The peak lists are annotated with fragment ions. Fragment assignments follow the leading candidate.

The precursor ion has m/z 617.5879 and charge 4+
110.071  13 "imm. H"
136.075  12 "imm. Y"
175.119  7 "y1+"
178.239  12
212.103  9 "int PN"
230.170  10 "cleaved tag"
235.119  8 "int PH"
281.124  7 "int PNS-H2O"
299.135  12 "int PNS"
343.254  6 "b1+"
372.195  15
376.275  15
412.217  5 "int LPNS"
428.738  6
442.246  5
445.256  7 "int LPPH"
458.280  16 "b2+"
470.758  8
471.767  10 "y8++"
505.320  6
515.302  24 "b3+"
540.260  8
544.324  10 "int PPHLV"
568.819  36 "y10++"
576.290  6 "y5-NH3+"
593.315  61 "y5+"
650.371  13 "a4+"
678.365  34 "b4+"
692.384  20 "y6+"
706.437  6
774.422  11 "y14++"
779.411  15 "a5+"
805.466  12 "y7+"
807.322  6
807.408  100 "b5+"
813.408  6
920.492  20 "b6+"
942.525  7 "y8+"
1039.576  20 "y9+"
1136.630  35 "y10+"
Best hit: [+229.1629]-LDGYELPNSLPPHLVPPSHR [99%]
Modified residues: a TMT 6/10/11-plex tag on the N-terminus
Calculated mass: 2466.3222 Da
Precursor error: +0.1 ppm
Explained intensity: 85%
Backbone bonds with an ion: 13 of 19
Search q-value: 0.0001
Protein: EH domain containing 4 (EHD4, A0ABI7XMM9)
Protein positions: 544-563
Taxon: Felis catus
Residues the ladder does not order: P7-L10, P16-H19

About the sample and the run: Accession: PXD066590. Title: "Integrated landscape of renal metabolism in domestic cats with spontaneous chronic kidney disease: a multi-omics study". The sample is from Felis catus. The sample: material: kidney medulla. Cleavage enzyme: trypsin. MS instrument: Orbitrap Fusion Lumos.